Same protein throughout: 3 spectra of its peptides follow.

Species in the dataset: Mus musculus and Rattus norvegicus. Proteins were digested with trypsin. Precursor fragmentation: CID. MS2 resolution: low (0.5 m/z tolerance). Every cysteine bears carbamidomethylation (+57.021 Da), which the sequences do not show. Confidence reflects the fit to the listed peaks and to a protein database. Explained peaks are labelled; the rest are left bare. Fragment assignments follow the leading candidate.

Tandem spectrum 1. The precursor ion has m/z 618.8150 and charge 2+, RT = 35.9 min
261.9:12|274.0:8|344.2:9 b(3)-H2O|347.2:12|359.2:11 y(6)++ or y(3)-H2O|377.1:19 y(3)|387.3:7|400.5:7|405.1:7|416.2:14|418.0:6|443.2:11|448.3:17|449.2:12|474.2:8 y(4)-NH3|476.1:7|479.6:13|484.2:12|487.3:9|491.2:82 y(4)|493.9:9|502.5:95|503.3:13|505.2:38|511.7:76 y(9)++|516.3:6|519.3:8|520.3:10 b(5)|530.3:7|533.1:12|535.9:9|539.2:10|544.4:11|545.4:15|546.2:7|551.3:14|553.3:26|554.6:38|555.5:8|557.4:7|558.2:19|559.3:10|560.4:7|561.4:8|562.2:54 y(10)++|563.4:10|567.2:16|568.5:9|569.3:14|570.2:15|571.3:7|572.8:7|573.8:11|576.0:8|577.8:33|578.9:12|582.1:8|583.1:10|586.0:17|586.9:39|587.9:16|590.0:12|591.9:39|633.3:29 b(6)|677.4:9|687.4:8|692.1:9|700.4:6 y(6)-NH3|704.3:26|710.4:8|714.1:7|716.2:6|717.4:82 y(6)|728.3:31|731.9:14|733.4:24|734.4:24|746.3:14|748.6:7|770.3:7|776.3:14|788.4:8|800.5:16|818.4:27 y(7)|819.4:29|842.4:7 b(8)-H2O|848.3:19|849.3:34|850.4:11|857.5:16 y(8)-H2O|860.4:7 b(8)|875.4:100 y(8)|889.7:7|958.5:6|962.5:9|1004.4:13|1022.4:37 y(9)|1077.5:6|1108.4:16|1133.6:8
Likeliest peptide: LTM(ox)GTLLNSDR (confidence 99%)

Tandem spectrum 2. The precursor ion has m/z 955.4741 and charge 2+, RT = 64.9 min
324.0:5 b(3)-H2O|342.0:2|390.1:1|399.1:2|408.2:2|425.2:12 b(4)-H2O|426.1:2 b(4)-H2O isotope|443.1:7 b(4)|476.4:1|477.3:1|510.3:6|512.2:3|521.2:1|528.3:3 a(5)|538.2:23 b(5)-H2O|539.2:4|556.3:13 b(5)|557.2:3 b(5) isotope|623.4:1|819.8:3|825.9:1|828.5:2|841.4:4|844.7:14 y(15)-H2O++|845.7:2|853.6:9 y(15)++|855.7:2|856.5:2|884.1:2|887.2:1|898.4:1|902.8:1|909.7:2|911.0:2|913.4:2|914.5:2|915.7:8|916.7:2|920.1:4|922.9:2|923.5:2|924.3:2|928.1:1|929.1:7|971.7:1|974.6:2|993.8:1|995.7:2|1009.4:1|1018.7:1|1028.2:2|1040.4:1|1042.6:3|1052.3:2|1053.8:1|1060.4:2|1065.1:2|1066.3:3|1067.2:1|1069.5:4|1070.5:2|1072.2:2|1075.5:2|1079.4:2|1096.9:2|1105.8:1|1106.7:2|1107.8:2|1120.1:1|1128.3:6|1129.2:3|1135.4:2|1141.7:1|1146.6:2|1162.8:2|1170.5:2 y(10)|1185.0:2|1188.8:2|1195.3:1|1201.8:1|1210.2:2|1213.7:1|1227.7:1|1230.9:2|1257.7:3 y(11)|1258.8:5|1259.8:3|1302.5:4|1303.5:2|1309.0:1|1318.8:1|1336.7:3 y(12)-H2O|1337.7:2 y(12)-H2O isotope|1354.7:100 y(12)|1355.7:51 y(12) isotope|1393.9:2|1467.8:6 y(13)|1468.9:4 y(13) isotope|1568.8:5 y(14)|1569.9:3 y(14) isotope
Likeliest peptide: GFHTIPSTDISMFTLSR (confidence 99%)

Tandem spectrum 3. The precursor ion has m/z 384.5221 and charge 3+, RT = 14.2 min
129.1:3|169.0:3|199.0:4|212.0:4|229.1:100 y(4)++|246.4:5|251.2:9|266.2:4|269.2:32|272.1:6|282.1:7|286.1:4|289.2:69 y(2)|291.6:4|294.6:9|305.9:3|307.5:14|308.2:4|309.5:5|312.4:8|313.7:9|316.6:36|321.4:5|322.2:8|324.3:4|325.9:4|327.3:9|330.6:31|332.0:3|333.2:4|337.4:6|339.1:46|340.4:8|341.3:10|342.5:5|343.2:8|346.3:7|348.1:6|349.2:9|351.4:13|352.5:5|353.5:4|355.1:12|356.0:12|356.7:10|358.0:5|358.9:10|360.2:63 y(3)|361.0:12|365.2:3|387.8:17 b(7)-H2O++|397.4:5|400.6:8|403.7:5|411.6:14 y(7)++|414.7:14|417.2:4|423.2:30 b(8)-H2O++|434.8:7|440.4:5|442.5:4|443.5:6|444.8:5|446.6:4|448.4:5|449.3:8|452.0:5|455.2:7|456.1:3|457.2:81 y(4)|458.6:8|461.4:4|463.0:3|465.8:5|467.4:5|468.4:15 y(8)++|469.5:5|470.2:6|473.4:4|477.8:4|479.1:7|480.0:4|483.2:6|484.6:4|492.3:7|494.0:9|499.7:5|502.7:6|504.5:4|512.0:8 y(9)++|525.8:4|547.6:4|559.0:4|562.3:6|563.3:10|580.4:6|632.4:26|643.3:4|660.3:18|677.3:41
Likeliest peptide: ESLHNNPANR (confidence 99%)

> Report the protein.
Voltage-dependent calcium channel gamma-3 subunit (Cacng3, Q9JJV5, Mus musculus).

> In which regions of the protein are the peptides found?
GFHTIPSTDISMFTLSR (253-269), LTMGTLLNSDR (274-284), ESLHNNPANR (301-310).

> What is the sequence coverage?
12% of the sequence (38 out of 315 residues).